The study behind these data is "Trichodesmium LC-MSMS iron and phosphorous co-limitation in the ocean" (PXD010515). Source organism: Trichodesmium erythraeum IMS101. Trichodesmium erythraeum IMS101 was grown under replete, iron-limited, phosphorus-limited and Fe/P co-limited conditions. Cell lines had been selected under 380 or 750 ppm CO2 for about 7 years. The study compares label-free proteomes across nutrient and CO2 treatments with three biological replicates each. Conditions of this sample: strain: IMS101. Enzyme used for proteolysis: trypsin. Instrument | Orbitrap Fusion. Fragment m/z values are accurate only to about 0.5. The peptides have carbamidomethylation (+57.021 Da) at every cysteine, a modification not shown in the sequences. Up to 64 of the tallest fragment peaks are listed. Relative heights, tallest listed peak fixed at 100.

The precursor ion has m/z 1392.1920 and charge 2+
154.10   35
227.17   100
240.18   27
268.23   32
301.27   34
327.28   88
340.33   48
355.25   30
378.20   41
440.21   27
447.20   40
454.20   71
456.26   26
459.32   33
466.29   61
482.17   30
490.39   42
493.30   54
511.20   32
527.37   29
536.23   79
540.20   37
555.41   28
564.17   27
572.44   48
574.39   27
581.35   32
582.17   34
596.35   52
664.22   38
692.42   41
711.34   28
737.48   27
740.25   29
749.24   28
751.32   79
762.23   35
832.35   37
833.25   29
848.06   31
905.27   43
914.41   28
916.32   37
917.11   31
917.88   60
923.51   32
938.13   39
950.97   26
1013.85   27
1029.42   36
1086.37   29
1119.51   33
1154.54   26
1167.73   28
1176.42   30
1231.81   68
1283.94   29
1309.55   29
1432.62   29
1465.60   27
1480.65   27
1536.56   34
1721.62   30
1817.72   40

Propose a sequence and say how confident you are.
  ILLVGSGPIVIGQACEFDYSGTQACK: confident

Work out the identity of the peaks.
y3 +ACK 378.20
y6 +GTQ 664.22
y7 +S 751.32
y8 +Y 914.41
y9 +D 1029.42
y10 +F 1176.42
y12 +CE 1465.60
y13 +A 1536.56
y15 +GQ 1721.62
y16++ +I 917.88
b2 +IL 227.17
b3 +L 340.33
b8 737.48
a6 555.41